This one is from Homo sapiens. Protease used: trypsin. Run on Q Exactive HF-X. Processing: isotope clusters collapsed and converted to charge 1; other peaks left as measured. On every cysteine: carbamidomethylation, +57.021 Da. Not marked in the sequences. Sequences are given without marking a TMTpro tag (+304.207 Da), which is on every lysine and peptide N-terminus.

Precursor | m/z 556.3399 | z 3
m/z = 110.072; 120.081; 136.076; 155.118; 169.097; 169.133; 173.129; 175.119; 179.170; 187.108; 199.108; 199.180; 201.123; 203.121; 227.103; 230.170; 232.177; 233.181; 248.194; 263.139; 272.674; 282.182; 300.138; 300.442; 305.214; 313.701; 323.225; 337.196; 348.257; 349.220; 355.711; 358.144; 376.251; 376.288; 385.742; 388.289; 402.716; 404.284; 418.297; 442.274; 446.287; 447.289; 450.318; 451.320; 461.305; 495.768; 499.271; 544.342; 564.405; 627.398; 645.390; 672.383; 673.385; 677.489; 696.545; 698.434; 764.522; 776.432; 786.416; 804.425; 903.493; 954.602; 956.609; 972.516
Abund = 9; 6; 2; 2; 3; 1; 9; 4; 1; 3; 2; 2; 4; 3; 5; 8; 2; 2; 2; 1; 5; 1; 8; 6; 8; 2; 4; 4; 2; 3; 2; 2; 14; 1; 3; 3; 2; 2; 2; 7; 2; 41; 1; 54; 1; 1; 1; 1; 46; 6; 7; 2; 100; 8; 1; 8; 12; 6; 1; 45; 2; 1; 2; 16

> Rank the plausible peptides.
AAPEMVSLLK
Certainty: 99%
Close rivals: n/a

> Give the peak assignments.
AP internal at 169.097; SL-CO internal at 173.129; VS internal at 187.108; PE-CO internal at 199.108; SL internal at 201.123; PE internal at 227.103; whole tag at 305.214; a1 at 348.257; PEM internal at 358.144; b1 at 376.251; b2 at 447.289; y1 at 451.320; b3 at 544.342; y2 at 564.405; a4 at 645.390; b4 at 673.385; y3 at 677.489; y4 at 764.522; a5 at 776.432; b5-H2O at 786.416; b5 at 804.425; b6 at 903.493; b7-H2O at 972.516